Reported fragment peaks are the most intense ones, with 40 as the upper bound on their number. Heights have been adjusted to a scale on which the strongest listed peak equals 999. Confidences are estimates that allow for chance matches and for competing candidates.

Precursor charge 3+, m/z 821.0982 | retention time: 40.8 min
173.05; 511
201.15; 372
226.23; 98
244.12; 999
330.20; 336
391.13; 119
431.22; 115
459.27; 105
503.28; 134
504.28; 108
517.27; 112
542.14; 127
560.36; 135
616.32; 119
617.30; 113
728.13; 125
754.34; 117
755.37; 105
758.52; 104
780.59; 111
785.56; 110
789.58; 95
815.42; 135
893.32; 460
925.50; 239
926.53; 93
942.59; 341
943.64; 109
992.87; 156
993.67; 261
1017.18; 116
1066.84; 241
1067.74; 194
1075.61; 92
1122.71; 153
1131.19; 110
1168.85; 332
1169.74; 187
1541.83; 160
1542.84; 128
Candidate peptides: {"TVEFTVTNDNTAPVLTLKSADPK": "99%"}
Mods: none; Formula: C108H177N27O38; Precursor mass error: -0.8 ppm; Matched intensity: 64%; Bond coverage: 11 of 22; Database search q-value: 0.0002; Neutral mass: 2460.273 Da
Interpreted peaks:
* 173.05 = a2
* 201.15 = b2
* 226.23 = y2-H2O
* 244.12 = y2
* 330.20 = b3
* 459.27 = b4-H2O
* 517.27 = y5
* 560.36 = b5-H2O
* 728.13 = y14^2
* 758.52 = y7
* 785.56 = y15^2
* 815.42 = p-H2O^3
* 893.32 = y17^2
* 942.59 = y18^2
* 992.87 = y19^2
* 1066.84 = y20^2
* 1131.19 = y21^2
* 1168.85 = y11
* 1169.74 = y11 iso1

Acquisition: The sample: organism: Ruminiclostridium cellulolyticum + Desulfovibrio vulgaris + Methanospirillum hungatei + Methanosaeta concilii; strain: H10 + Hildenborough + JF-1 + GP6; material: cells (quad-culture cell pellet); medium: modified VM medium with 10 g/L cellulose. Cleaved with trypsin. Fragmentation by HCD; spectra measured on LTQ Orbitrap Elite. Expect fragment mass errors of up to 0.5 m/z.